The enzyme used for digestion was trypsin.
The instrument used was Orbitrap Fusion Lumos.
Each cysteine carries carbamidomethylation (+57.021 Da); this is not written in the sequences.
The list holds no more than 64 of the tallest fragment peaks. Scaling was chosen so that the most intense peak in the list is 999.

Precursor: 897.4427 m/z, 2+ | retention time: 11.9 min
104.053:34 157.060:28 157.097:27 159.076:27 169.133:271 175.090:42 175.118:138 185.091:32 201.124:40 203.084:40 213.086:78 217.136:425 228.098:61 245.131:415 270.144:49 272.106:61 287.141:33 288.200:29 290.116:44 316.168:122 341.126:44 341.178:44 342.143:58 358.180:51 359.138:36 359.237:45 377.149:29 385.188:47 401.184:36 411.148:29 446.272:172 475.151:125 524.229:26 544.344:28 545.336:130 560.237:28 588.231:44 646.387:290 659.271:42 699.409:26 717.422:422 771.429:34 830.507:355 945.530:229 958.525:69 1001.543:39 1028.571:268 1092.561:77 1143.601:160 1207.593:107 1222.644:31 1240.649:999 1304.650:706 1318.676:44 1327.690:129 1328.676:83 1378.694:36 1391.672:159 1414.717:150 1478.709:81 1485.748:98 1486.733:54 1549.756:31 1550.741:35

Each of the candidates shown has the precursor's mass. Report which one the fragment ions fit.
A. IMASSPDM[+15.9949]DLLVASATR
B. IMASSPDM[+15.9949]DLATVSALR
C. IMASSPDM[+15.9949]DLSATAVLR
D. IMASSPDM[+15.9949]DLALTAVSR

(B)
The number of matched b and y ions is 12 for A, 17 for B, 13 for C and 13 for D.

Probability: 99%
Annotated peaks: 104.053 = imm(M), 157.097 = internal SP-CO, 159.076 = internal AS, 175.090 = internal MA-CO, 175.118 = y1, 185.091 = internal SP, 201.124 = internal TV, 203.084 = internal MA, 213.086 = internal PD, 217.136 = a2, 245.131 = b2, 272.106 = internal MAS-H2O, 288.200 = y2, 290.116 = internal MAS, 316.168 = b3, 359.237 = y3, 377.149 = internal MASS, 385.188 = b4-H2O, 446.272 = y4, 545.336 = y5, 588.231 = internal PDM[+15.9949]DL, 646.387 = y6, 659.271 = internal PDM[+15.9949]DLA, 699.409 = y7-H2O, 717.422 = y7, 830.507 = y8, 945.530 = y9, 1028.571 = y10-CH4SO, 1092.561 = y10, 1143.601 = y11-CH4SO, 1207.593 = y11, 1240.649 = y12-CH4SO, 1304.650 = y12, 1391.672 = y13, 1414.717 = y14-CH4SO, 1478.709 = y14, 1485.748 = y15-CH4SO, 1549.756 = y15